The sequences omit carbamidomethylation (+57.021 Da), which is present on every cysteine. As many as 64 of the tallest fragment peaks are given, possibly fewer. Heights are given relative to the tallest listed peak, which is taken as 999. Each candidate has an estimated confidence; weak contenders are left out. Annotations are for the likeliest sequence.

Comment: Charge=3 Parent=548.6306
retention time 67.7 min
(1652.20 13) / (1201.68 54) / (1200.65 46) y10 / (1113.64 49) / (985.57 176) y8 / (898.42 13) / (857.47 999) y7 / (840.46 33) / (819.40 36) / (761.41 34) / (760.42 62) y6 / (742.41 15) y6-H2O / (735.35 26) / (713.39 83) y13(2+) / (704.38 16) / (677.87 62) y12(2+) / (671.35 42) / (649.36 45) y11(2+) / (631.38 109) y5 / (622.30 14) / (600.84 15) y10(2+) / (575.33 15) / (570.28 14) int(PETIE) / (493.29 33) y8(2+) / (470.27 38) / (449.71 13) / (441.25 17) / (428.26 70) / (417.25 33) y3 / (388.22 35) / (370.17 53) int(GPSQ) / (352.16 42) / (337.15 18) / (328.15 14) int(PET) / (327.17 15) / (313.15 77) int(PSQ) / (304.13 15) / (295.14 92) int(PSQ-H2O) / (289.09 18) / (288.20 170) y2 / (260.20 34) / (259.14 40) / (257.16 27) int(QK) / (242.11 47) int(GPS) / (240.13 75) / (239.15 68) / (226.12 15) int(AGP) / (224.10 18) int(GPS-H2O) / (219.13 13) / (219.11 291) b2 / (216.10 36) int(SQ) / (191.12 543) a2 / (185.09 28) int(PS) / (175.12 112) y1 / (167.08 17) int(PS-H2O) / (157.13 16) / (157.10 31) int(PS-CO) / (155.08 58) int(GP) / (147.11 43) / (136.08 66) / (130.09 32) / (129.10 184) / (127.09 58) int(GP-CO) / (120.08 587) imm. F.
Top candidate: AFAGPSQKPETIELR, 0.99
Molecular formula: C73H118N20O23
Matched intensity: 77%
Backbone bonds with an ion: 11 of 14
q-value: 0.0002
From protein: Thrombospondin-4 (THBS4, P35443)
Precursor neutral mass: 1642.870 Da
Residues whose order the peaks leave open: A1-F2, S6-Q7, T11-I12

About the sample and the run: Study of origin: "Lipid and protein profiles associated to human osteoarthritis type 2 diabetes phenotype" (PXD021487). The sample was sourced from Homo sapiens. Conditions of this sample: material: cartilage; clinical group: osteoarthritis. Proteins were cut into peptides with trypsin. Instrument used: Q Exactive. Fragmentation used: HCD.